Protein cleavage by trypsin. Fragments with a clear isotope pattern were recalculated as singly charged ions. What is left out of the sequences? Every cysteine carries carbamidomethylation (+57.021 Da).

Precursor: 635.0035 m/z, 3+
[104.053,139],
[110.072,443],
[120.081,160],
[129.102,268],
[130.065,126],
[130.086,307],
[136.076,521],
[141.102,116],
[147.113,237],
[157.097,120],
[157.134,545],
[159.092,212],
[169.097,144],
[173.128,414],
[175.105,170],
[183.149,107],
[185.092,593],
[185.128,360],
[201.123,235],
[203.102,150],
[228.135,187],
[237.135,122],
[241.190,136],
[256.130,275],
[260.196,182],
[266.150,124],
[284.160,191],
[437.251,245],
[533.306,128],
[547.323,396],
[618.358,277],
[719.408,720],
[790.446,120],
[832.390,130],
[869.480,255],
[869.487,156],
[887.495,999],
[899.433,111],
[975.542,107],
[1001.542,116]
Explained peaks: 547.32 (y5) | 618.36 (y6 +A) | 719.41 (y7 +T) | 790.45 (y8 +A) | 887.50 (y9 +P) | 1001.54 (y10 +N) | 185.13 (b2 +AI) | 869.49 (y9-H2O) | 157.13 (a2) | 104.05 (immonium M)
Proposed sequence: AIMTSDLGLNPATAGTTIR (confidence 90%)
Chemical formula: C80H139N23O28S
Mass error: +0.3 ppm
Matched intensity: 37%
Cleavages seen: 7 of 18
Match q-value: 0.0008
Measured neutral mass: 1901.989 Da